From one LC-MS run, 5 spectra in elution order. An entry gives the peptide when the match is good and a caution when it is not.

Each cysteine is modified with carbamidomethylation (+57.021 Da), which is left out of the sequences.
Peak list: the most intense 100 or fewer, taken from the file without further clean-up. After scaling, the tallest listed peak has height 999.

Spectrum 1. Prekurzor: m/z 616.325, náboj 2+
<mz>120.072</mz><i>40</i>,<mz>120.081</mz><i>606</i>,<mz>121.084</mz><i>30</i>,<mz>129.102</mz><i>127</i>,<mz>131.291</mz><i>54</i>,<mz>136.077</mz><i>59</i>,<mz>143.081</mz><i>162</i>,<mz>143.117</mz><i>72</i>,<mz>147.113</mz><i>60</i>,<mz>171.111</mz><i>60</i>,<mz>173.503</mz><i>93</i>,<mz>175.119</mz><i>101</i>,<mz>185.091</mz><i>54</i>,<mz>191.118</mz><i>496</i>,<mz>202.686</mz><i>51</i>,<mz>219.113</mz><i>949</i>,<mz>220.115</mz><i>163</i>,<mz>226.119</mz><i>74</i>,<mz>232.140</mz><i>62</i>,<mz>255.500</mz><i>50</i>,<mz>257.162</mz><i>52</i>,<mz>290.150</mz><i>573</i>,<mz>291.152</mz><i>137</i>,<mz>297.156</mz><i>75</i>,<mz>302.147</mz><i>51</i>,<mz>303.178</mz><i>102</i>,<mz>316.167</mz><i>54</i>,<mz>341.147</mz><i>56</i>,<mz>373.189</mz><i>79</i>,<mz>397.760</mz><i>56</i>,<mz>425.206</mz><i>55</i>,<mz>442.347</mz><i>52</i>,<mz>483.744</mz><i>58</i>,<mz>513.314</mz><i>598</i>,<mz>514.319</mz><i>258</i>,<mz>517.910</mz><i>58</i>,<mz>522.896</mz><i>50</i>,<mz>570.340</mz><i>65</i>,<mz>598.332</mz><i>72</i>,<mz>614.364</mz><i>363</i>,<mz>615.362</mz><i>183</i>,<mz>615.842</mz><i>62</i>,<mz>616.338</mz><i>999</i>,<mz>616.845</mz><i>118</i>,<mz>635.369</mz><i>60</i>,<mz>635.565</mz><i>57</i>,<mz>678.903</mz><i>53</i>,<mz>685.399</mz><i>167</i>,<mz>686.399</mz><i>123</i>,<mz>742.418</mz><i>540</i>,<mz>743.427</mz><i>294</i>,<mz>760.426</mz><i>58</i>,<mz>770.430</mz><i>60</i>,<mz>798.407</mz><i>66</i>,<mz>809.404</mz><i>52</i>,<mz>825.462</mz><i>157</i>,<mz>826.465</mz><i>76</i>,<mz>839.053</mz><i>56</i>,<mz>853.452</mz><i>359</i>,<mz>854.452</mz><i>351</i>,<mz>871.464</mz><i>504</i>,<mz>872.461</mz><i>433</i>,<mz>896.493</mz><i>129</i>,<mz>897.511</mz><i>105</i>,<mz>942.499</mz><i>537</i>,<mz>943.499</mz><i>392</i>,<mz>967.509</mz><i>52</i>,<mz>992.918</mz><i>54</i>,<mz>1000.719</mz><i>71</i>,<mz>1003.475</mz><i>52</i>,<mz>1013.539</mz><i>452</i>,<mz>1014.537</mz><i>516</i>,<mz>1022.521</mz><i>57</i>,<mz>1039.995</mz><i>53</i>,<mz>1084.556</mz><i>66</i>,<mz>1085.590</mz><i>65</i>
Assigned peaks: 175.119 [y1] | 232.140 [y2] | 303.178 [y3] | 513.314 [y5] | 614.364 [y6] | 685.399 [y7] | 742.418 [y8] | 871.464 [y9] | 942.499 [y10] | 1013.539 [y11] | 219.113 [b2] | 290.150 [b3] | 853.452 [y9-H2O] | 191.118 [a2] | 143.081 [AA internal] | 120.081 [imm(F)] | 121.084 [imm(F) iso1] | 220.115 [b2 iso1] | 291.152 [b3 iso1] | 514.319 [y5 iso1] | 615.362 [y6 iso1] | 686.399 [y7 iso1] | 743.427 [y8 iso1] | 854.452 [y9-H2O iso1] | 872.461 [y9 iso1] | 943.499 [y10 iso1] | 1014.537 [y11 iso1]
Ranked matches:
* FAAAT[+27.9949]GATPIAGR	probable
Calculated mass: 1230.6357 Da
Bonds covered: 10 of 12

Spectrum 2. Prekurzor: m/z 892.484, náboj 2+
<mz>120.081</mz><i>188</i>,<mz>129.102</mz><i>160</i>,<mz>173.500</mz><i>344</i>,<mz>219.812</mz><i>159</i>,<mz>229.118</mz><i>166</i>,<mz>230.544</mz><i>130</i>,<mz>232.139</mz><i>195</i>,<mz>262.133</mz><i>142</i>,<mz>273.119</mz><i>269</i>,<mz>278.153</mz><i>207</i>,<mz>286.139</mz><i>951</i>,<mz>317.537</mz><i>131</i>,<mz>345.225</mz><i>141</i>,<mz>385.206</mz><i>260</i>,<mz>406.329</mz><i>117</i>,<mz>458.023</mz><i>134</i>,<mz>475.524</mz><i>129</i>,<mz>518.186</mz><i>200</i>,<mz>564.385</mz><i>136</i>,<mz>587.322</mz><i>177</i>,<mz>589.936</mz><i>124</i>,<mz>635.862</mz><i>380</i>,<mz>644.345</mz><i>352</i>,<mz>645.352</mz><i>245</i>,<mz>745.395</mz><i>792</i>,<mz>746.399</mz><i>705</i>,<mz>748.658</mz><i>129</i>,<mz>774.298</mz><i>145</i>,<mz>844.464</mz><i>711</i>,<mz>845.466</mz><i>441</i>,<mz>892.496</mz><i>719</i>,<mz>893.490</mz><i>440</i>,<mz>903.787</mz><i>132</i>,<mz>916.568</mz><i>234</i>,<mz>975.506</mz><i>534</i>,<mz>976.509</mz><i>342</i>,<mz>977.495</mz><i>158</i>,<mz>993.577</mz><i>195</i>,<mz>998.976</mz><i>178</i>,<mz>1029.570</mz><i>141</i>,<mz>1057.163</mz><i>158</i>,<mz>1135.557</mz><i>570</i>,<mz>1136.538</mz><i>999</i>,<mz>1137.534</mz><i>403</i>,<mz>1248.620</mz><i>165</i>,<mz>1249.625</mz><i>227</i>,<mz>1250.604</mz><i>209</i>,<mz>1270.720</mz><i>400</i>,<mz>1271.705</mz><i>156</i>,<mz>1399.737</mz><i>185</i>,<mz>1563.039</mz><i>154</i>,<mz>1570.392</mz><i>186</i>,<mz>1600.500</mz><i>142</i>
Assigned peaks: 278.153 [y2] | 916.568 [y9] | 1270.720 [y13] | 635.862 [y13 2+] | 229.118 [b2] | 286.139 [b3] | 385.206 [b4] | 129.102 [y1-H2O] | 745.395 [b16-NH3 2+]
Ranked matches:
* [+27.9949]-TVGVEPAADGKGVVVVMK	unlikely

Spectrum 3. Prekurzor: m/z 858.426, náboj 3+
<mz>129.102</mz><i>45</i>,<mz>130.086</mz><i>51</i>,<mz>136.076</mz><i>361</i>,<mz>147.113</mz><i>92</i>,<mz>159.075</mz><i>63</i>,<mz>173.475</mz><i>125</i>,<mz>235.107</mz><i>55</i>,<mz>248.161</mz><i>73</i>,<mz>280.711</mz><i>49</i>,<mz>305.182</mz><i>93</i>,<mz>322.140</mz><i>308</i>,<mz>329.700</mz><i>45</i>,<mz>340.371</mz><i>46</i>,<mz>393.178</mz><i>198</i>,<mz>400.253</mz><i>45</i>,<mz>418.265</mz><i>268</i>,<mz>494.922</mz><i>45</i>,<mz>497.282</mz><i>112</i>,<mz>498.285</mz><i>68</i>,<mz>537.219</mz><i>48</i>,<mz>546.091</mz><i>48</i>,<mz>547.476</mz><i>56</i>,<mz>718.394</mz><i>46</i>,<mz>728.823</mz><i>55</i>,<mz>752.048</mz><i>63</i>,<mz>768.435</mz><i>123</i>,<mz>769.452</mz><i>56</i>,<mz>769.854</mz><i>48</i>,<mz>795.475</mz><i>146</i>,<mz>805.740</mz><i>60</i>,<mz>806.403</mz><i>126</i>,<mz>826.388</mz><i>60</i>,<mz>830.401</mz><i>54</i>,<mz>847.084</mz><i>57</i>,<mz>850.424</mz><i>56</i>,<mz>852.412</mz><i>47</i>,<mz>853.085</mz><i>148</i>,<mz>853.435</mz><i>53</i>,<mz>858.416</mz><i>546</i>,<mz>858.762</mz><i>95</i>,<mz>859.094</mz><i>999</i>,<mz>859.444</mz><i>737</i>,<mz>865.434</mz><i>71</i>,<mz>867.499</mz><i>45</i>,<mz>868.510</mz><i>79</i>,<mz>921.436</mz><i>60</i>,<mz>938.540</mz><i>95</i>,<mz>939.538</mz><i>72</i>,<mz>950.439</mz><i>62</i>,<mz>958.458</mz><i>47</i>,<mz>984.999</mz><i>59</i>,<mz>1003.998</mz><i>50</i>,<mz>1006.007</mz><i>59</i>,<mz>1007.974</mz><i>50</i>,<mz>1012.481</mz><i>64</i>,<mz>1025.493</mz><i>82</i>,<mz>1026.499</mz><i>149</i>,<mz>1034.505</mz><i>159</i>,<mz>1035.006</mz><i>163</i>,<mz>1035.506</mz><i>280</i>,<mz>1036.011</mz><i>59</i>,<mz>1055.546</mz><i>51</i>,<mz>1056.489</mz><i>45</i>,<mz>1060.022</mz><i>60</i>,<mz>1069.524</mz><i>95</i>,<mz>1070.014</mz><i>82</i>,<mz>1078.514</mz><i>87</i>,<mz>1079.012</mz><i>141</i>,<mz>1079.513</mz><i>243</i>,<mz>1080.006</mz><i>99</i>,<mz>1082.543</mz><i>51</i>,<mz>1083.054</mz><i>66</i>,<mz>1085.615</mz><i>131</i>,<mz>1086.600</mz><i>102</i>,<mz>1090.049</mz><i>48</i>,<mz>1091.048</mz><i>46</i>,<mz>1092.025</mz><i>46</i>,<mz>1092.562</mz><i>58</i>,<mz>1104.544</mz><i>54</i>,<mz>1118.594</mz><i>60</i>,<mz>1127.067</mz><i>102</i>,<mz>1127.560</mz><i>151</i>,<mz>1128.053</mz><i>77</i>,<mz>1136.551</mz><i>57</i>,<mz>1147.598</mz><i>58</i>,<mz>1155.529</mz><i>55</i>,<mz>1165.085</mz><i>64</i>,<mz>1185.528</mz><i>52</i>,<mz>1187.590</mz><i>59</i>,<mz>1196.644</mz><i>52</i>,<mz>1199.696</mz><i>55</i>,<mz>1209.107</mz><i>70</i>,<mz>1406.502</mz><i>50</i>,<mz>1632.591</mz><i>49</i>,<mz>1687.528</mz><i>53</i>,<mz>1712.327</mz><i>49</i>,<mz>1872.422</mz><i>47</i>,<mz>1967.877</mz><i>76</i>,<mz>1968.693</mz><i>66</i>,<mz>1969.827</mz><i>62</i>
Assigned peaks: 147.113 [y1] | 248.161 [y2] | 305.182 [y3] | 418.265 [y4] | 1006.007 [y19 2+] | 1034.505 [y20 2+] | 805.740 [y23 3+] | 159.075 [b2] | 322.140 [b3] | 393.178 [b4] | 1078.514 [b21 2+] | 129.102 [y1-H2O] | 130.086 [y1-NH3] | 400.253 [y4-H2O] | 1025.493 [y20-H2O 2+] | 1082.543 [y21-NH3 2+] | 1012.481 [b20-NH3 2+] | 852.412 [parent-H2O 3+] | 136.076 [imm(Y)] | 1035.006 [y20 2+ iso1] | 1035.506 [y20 2+ iso2] | 1036.011 [y20 2+ iso3] | 1079.012 [b21 2+ iso1] | 1079.513 [b21 2+ iso2] | 1080.006 [b21 2+ iso3]
Ranked matches:
* SAYALGGLGSGICPNKETLIDLGTK plus a calcium ion in place of two protons (+37.947 Da), site not determined	possible

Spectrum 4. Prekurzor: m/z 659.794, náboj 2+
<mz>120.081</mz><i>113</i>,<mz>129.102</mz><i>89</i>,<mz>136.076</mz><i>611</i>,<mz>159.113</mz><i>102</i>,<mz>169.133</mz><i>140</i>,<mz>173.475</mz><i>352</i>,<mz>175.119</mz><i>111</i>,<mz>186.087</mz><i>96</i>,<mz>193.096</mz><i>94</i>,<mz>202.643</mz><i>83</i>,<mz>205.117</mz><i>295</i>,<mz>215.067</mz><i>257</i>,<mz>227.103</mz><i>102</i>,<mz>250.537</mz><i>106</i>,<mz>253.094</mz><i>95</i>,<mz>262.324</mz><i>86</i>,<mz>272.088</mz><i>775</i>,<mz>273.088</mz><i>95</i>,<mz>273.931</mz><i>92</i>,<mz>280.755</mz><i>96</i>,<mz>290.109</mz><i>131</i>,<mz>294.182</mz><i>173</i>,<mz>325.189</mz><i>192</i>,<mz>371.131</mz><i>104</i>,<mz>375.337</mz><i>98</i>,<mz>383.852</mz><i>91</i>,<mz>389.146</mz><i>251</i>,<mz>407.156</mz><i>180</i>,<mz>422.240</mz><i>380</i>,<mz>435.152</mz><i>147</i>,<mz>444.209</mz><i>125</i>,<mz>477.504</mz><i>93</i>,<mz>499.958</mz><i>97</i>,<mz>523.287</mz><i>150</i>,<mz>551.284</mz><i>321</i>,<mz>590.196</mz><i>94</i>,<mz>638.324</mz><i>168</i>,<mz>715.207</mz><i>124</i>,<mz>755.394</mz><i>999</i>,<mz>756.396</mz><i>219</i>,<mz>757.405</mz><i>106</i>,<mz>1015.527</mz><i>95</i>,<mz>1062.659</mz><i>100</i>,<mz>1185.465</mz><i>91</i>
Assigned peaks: 205.117 [y2] | 755.394 [y7] | 215.067 [b2] | 272.088 [b3] | 435.152 [b4] | 444.209 [y4-H2O] | 407.156 [a4] | 227.103 [EP internal] | 294.182 [PPV internal] | 325.189 [PVQ internal] | 422.240 [PPVQ internal] | 551.284 [PPVQE internal] | 136.076 [imm(Y)] | 756.396 [y7 iso1] | 757.405 [y7 iso2]
Ranked matches:
* [+27.9949]-ADGYEPPVQESV	possible

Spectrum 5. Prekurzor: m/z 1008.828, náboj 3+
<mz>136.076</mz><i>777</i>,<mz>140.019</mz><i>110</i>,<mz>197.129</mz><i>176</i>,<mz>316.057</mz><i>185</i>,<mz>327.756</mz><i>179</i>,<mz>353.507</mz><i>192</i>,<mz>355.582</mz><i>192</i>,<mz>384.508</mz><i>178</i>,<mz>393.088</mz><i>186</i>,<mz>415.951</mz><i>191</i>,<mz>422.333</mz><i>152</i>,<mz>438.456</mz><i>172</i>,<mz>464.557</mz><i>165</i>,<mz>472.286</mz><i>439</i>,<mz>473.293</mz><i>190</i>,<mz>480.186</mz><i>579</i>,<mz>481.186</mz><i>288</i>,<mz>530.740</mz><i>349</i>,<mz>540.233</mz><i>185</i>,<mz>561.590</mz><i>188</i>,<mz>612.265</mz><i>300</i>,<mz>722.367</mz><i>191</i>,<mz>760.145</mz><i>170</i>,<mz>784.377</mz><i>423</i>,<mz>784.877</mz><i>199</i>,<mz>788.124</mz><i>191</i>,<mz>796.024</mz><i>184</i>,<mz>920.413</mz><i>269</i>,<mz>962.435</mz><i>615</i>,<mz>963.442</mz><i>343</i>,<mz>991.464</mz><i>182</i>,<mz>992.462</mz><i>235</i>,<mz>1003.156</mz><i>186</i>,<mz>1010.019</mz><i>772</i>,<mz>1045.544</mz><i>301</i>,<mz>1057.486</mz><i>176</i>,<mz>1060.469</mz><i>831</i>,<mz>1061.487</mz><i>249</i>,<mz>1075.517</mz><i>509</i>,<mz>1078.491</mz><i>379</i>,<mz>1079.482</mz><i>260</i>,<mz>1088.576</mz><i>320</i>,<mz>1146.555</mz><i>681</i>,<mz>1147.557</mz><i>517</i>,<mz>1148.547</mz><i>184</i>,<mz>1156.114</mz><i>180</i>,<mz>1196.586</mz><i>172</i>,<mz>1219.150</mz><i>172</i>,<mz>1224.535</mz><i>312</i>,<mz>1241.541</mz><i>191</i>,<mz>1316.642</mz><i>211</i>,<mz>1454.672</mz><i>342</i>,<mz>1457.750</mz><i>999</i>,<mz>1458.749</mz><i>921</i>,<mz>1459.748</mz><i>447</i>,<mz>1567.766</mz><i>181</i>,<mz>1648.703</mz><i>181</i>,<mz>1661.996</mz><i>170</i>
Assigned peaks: 472.286 [y4] | 962.435 [y8] | 1075.517 [y9] | 1146.555 [y10] | 1457.750 [y13] | 480.186 [b4] | 920.413 [b8] | 991.464 [b9] | 1078.491 [b10] | 1241.541 [b11] | 1454.672 [b13] | 1567.766 [b14] | 784.377 [b14 2+] | 1060.469 [b10-H2O] | 530.740 [b10-H2O 2+] | 1224.535 [b11-NH3] | 612.265 [b11-H2O 2+] | 1003.156 [parent-NH3 3+] | 136.076 [imm(Y)] | 473.293 [y4 iso1] | 481.186 [b4 iso1] | 784.877 [b14 2+ iso1] | 963.442 [y8 iso1] | 1147.557 [y10 iso1] | 1458.749 [y13 iso1] | 1459.748 [y13 iso2]
Ranked matches:
* [+27.9949]-ADHQPLTEASYVNLPTIALCNTDSPLR	unlikely

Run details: The sample is from Mus musculus. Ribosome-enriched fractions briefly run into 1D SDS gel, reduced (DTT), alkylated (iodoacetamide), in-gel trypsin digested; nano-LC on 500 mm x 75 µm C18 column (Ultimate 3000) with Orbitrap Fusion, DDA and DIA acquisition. Experimental condition: strain: CD-1 IGS. The peptides result from digestion with trypsin. Acquisition was done on Orbitrap Fusion.